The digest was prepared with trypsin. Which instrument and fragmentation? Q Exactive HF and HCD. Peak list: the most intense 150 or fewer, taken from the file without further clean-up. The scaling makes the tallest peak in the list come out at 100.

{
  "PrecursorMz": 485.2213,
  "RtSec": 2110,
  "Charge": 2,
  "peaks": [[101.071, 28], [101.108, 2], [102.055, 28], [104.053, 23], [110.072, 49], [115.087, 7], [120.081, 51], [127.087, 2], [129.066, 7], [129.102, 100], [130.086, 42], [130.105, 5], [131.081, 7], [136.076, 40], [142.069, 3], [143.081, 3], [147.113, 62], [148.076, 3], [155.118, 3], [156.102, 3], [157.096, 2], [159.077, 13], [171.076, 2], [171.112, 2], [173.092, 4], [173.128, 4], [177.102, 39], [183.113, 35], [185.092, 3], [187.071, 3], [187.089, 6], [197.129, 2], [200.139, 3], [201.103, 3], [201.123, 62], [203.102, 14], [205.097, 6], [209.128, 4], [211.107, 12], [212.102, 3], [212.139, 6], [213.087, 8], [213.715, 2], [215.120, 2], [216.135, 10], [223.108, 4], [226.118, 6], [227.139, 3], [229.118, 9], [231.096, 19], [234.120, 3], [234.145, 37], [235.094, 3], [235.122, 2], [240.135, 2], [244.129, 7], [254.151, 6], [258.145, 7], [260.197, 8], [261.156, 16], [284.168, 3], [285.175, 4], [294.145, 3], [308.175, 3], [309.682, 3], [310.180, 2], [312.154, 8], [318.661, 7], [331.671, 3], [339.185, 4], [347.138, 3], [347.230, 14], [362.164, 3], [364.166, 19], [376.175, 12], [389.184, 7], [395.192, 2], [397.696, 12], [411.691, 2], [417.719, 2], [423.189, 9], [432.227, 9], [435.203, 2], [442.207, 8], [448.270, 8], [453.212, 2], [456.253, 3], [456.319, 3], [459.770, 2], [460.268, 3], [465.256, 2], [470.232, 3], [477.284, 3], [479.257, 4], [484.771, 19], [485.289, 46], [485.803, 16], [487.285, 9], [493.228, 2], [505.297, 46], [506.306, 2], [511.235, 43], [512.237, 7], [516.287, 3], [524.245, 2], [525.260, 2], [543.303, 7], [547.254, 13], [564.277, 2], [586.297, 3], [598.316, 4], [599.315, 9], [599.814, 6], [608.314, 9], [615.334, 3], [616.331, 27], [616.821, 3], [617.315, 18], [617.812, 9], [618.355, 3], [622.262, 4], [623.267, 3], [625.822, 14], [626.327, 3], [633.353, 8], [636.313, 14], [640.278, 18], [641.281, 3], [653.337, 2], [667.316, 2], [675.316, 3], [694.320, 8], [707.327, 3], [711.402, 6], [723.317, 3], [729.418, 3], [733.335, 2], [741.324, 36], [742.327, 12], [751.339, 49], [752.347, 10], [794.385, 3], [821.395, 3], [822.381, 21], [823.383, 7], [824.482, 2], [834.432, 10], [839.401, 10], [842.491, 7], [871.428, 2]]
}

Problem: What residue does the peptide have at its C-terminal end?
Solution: Residue: lysine (K).

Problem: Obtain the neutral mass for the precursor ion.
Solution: (m/z − 1.00728) × 2 = 968.428 Da.

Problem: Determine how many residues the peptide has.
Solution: Residue count: 8.

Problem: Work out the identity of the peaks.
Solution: imm K = 101.108; a1+ = 102.055; imm F = 120.081; y1-H2O+ = 129.102; y1-NH3+ = 130.086; y1-H2O+ isotope = 130.105; y1+ = 147.113; a2+ = 201.123; b2-H2O+ = 211.107; b2+ = 229.118; y2-NH3+ = 244.129; y2+ = 261.156; b3-H2O+ = 312.154; y3-NH3+ = 347.138; y6-H2O++ = 362.164; y3+ = 364.166; y7-H2O++ = 411.691; y4+ = 511.235; y4+ isotope = 512.237; y5-H2O+ = 622.262; y5-H2O+ isotope = 623.267; y5+ = 640.278; y5+ isotope = 641.281; y6-H2O+ = 723.317; y6+ = 741.324; y6+ isotope = 742.327; y7-H2O+ = 822.381; y7-H2O+ isotope = 823.383

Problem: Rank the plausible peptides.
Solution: EVTEFCNK (prob. 99%)

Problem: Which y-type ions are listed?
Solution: y1, y2, y3, y4, y5 and y6.

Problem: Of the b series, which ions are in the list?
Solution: b2.

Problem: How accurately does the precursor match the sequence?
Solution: The m/z should be 485.2209 in theory, so the error is +0.7 ppm.

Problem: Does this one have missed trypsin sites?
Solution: There are none.